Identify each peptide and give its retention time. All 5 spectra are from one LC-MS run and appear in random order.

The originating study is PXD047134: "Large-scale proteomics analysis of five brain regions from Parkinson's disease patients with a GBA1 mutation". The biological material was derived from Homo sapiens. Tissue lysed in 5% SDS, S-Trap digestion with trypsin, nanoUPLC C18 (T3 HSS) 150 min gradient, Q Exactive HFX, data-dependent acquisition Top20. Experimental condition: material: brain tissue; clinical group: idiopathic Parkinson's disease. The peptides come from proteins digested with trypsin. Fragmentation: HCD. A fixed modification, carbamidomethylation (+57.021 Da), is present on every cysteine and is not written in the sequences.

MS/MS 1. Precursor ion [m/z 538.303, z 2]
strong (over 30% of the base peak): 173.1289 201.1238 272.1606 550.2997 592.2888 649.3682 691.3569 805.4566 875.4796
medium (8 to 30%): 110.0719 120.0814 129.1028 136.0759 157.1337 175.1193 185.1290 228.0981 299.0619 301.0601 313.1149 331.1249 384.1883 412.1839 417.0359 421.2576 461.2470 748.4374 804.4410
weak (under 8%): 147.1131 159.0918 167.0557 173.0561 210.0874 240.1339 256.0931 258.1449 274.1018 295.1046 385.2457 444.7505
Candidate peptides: {"SLALVMSQAR": "very strong"}
Labelled peaks: LA-CO internal 157.13, a2 173.13, y1 175.12, LA internal 185.13, b2 201.12, b3 272.16, b4 385.25, y4 461.25, y5 592.29, y6 691.36, y7 804.44, y8 875.48
RT: 91.4 min

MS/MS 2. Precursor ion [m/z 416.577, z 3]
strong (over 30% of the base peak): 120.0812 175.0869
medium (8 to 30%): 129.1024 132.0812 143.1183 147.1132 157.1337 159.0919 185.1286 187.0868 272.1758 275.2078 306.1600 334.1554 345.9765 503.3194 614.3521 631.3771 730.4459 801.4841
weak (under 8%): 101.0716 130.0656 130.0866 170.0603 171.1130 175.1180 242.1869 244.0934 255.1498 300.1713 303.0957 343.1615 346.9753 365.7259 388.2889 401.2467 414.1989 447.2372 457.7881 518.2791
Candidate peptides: {"FWLAVQDLKK": "very strong"}
Labelled peaks: imm. Q 101.07, imm. F 120.08, y1-H2O 129.10, y1-NH3 130.09, AV-CO internal 143.12, y1 147.11, LA-CO internal 157.13, imm. W 159.09, AV internal 171.11, LA internal 185.13, LK internal 242.19, QD internal 244.09, WL-CO internal 272.18, y2 275.21, WL internal 300.17, a2 306.16, b2 334.16, VQD internal 343.16, y6^2+ 365.73, y3 388.29, y7^2+ 401.25, AVQD internal 414.20, b3 447.24, y8^2+ 457.79, y4 503.32, b4 518.28, y5-NH3 614.35, y5 631.38, y6 730.45, y7 801.48
RT: 120.7 min

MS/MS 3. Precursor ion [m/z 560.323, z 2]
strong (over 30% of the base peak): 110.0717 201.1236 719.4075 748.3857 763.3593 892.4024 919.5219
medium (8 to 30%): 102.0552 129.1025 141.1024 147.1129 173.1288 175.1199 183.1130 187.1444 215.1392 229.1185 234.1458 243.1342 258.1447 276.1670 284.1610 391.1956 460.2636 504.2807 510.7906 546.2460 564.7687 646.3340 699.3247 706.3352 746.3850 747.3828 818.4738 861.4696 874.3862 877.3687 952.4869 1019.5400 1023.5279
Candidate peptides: {"VTTVSDLTKR": "very strong"}
Labelled peaks: a2 173.13, y1 175.12, b2-H2O 183.11, b2 201.12, b3-H2O 284.16, y8^2+ 460.26, y9^2+ 510.79, y6 719.41, y7 818.47, y8 919.52
Apparently also in the isolation window: DLEGSDIDTR, 2+, precursor 560.76. Ions: b2 229.12, y2 276.17, y3 391.20, y4 504.28, y6 706.34, y7 763.36, y8 892.40
RT: 47.6 min

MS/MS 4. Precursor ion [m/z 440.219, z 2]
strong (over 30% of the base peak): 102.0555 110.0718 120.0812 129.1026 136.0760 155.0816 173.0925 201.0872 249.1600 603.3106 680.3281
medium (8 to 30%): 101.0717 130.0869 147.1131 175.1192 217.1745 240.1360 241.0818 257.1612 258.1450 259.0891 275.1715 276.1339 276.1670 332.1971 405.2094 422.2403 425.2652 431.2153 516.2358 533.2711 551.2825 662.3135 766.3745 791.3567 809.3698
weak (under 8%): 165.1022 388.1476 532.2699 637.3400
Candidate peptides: {"QAFQETR": "very strong"}
Labelled peaks: a1 101.07, imm. E 102.06, imm. F 120.08, y1 175.12, y2 276.17, y3 405.21, p-H2O^2+ 431.22, y4 533.27
Apparently also in the isolation window: AEEEFQK, 2+, precursor 440.71. Ions: y1 147.11, b2 201.09, y2 275.17, y3 422.24, y4 551.28, y5 680.33, y6 809.37
RT: 24.7 min

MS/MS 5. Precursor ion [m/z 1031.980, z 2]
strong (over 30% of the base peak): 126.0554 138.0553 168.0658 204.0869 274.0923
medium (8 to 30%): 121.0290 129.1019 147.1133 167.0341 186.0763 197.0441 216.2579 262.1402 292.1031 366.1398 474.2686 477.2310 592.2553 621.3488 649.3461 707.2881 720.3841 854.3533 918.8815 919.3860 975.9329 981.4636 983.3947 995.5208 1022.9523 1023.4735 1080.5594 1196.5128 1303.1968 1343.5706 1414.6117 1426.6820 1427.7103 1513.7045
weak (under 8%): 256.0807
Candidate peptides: {"ILNNGHAFNVEFDDSQDK": "very strong"}
Labelled peaks: y1-H2O 129.10, y1 147.11, y2 262.14, y4 477.23, y5 592.26, a6 621.35, b6 649.35, y6 707.29, b7 720.38, y7 854.35, y16^2+ 918.88, y16^2+ iso1 919.39, y8 983.39, p-H2O^2+ 1022.95, p-NH3^2+ 1023.47, b10 1080.56, y10 1196.51, y11 1343.57, y12 1414.61
RT: 99.3 min